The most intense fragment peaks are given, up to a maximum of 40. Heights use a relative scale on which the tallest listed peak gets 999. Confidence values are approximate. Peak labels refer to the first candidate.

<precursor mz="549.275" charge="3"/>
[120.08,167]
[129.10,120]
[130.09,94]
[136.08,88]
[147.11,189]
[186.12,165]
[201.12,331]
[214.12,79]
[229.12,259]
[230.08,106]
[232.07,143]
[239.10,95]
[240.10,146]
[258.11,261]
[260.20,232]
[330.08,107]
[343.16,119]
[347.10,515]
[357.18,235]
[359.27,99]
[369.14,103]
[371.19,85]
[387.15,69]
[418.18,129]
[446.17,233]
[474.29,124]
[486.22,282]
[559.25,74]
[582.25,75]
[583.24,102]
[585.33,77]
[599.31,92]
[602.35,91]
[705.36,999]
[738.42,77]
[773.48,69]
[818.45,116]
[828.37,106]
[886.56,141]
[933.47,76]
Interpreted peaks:
147.11  y1
260.20  y2
359.27  y3
474.29  y4
602.35  y5
705.36  y6
818.45  y7
933.47  y8
229.12  b2
357.18  b3
486.22  b4
599.31  b5
828.37  b7
129.10  y1-H2O
130.09  y1-NH3
585.33  y5-NH3
201.12  a2
230.08  internal-ND
232.07  internal-CQ
240.10  internal-EQ-H2O
258.11  internal-EQ
343.16  internal-LND
347.10  internal-CQD
369.14  internal-EQE-H2O
371.19  internal-QEL
387.15  internal-EQE
446.17  internal-NDIC
Peptide: VEQELNDICQDVLK (near certain, 99%)
Bonds covered: 12 of 13
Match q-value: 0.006
Measured neutral mass: 1644.803 Da

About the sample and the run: The proteins were cleaved with trypsin. Peptide fragmentation: HCD.